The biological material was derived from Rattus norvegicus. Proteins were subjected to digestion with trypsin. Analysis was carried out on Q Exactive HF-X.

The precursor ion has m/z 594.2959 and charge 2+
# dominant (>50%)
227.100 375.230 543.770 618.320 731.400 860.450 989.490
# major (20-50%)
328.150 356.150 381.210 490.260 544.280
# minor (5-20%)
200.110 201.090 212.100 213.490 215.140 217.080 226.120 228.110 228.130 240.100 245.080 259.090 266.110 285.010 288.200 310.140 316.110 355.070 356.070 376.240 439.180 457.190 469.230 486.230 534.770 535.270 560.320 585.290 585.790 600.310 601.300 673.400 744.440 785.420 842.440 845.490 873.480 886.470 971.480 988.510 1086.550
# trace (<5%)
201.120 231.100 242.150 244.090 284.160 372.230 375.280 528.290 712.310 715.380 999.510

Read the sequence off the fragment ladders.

For precursor m/z 594.2959 and charge 2+: neutral mass 1186.577 Da.

Stepping through the y ions from the C-terminus, beginning from water plus a proton (19.018):
y2 288.200: +269.182 = possibly L/I + R (order not shown)
y3 375.230: +87.030 = S
y4 490.260: +115.030 = D
y5 618.320: +128.060 = Q
y6 731.400: +113.080 = L/I
y7 860.450: +129.050 = E
y8 989.490: +129.040 = E
y9 1086.550: +97.060 = P
From the last y ion to the intact peptide (MH+): 101.03 = T

From the N-terminus, the b series, with one proton (1.007) as its origin:
b? 328.150: +327.143 = residues left unassigned
b? 457.190: +129.040 = E

The steps fix TPEELQDS[269.182 Da], where a mass stands for residues that they leave open. L stands for leucine or isoleucine, which have the same mass.

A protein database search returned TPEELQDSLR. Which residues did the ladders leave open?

LR accounts for the 269.182 gap (calc. 269.185).
Whole peptide: calculated 1186.583 Da, measured 1186.577.

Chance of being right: 90%
Peak identities: {"989.490": "y8", "860.450": "y7", "731.400": "y6", "543.770": "y9 2+", "618.320": "y5", "375.230": "y3", "227.100": "int. PE", "490.260": "y4", "328.150": "b3", "971.480": "y8-H2O", "457.190": "b4", "310.140": "b3-H2O", "1086.550": "y9", "601.300": "y5-NH3", "535.270": "y9-NH3 2+", "842.440": "y7-H2O", "534.770": "y9-H2O 2+", "469.230": "int. PEEL", "259.090": "int. EE", "288.200": "y2", "439.180": "b4-H2O", "585.790": "p-NH3 2+", "600.310": "y5-H2O", "585.290": "p-H2O 2+", "242.150": "int. LQ", "244.090": "int. QD", "712.310": "int. PEELQD"}